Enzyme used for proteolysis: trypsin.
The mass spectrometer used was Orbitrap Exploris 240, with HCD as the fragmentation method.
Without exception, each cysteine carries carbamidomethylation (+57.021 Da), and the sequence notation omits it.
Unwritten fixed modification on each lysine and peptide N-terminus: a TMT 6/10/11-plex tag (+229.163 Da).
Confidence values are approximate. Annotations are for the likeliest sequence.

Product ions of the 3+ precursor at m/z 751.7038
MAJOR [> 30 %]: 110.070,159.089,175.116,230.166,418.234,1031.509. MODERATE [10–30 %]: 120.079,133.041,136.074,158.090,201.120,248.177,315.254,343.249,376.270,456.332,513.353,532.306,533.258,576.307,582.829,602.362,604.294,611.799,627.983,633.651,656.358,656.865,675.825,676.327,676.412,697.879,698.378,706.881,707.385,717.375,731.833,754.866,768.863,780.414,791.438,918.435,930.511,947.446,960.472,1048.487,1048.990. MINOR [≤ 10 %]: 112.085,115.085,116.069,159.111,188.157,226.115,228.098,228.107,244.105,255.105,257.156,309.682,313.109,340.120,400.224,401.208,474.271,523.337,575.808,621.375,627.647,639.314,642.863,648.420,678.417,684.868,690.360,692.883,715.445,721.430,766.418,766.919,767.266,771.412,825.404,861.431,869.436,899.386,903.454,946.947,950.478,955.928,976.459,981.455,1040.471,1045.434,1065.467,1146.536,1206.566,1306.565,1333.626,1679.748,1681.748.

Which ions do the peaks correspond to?
175.116 y1+; 418.234 y4+; 533.258 y5+; 604.294 y6+; 717.375 y7+; 903.454 y8+; 960.472 y9+; 1031.509 y10+; 1146.536 y11+; 1306.565 y12+; 731.833 y13++; 899.386 y16++; 955.928 y17++; 343.249 b1+; 456.332 b2+; 513.353 b3+; 676.412 b4+; 791.438 b5+; 474.271 b6++; 611.799 b8++; 675.825 b10++; 768.863 b11++; 825.404 b12++; 918.435 b14++; 946.947 b15++; 158.090 y1-NH3+; 257.156 y2-NH3+; 400.224 y4-H2O+; 401.208 y4-NH3+; 930.511 b6-NH3+; 1333.626 b10-NH3+; 981.455 b16-H2O++; 315.254 a1+; 648.420 a4+; 244.105 int(GW); 112.085 Imm-R-NH3; 133.041 Imm-C(cam); 136.074 Imm-Y; 159.089 Imm-W; 230.166 tag ion; 676.327 b10++ 13C

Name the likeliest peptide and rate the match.
LLGYDRCDAGWLADGSVR (firm)

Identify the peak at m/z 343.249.
m/z 343.249 is b1+: the first residue (L), charge 1+.

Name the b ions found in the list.
b1, b2, b3, b4, b5, b6, b8, b10, b11, b12, b14 and b15.